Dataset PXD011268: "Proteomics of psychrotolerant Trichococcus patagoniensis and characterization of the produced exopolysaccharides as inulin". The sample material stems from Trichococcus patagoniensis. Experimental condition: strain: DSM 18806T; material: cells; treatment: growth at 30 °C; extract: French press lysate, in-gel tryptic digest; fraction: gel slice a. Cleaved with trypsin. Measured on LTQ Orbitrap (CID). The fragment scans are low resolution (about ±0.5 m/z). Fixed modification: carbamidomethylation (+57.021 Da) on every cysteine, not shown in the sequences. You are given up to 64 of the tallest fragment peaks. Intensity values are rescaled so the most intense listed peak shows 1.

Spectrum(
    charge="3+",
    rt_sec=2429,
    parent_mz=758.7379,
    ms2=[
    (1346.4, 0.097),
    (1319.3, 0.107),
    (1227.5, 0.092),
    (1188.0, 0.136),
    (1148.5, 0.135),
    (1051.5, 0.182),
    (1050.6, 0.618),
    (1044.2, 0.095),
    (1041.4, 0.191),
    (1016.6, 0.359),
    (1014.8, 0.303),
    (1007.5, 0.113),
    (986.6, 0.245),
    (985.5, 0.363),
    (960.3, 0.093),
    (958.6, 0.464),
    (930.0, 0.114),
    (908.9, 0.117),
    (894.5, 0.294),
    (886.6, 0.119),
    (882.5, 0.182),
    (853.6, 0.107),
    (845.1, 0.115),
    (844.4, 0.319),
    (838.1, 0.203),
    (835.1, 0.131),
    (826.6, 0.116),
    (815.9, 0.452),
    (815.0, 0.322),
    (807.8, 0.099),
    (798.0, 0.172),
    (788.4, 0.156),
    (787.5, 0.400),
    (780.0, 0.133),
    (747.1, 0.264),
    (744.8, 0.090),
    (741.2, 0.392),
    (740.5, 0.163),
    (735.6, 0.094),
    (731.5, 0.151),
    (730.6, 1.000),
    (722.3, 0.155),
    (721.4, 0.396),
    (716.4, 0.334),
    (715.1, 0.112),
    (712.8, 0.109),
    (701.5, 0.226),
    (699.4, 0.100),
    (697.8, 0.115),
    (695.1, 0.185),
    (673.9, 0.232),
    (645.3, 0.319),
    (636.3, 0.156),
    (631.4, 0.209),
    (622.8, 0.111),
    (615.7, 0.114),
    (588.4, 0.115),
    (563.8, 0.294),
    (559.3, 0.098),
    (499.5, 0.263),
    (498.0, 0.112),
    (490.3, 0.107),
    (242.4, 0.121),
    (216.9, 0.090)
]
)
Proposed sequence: GGKGGGKGGLLDEYGINLTQLAR
Est. probability: 90%
Also possible: none in contention
Modified residues: none
Elemental formula: C98H164N30O32
Precursor mass error: -9.2 ppm
Bonds covered: 13 of 22
From protein: ATP-dependent Clp protease ATP-binding subunit ClpE (C8U37_10190, A0A2T5IR01)
Protein positions: 88-110
Order not fixed by the main ion series: G1-K3, G4-L11
Fragment ions:
588.4,y5
701.5,y6
985.5,y9
1148.5,y10
1016.6,y20^2
882.5,b11
499.5,b12^2
563.8,b13^2
645.3,b14^2
673.9,b15^2
730.6,b16^2
787.5,b17^2
844.4,b18^2
894.5,b19^2
958.6,b20^2
1014.8,b21^2
1050.6,b22^2
490.3,b12-18^2
636.3,b14-18^2
835.1,b18-18^2
986.6,y9 isotope